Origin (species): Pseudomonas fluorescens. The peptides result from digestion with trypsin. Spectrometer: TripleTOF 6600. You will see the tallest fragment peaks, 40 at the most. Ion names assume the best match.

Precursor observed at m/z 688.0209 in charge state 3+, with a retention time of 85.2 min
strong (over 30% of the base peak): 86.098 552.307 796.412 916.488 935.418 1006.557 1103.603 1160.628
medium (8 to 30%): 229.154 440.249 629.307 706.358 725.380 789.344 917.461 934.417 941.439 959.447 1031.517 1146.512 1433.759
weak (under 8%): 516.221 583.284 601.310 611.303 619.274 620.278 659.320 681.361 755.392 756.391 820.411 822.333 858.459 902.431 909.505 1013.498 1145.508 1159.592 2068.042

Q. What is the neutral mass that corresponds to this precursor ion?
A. Mass (neutral) 2061.041 Da, computed as (m/z − 1.00728) × 3.

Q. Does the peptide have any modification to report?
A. Yes, the peptide has carbamidomethylation on C7.

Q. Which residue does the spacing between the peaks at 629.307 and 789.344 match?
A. Delta = 160.037; match: cysteine (C) with carbamidomethylation (residue mass 160.031).

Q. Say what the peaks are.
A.
- imm(L/I), 86.098
- b5, 516.221
- y10^2+, 552.307
- b6-H2O, 611.303
- b6, 629.307
- y6, 725.380
- b7, 789.344
- y7, 796.412
- b8, 902.431
- y8, 909.505
- b9-H2O, 941.439
- b9, 959.447
- y9, 1006.557
- y10, 1103.603
- y11, 1160.628
- y13, 1433.759

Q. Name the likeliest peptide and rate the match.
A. LADESIC(cam)IGPPLATNSYLK (99%)

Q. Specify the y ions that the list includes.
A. y6, y7, y8, y9, y10, y11 and y13.

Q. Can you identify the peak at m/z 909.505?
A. m/z 909.505 is labelled y8, which refers to the last 8 residues (LATNSYLK), charge 1+.

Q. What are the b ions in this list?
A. b5, b6, b7, b8 and b9.

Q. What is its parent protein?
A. Biotin carboxylase (accC, A0A5E6MZ66), residues 50 to 68 (not unique: other genes encoding it, 2).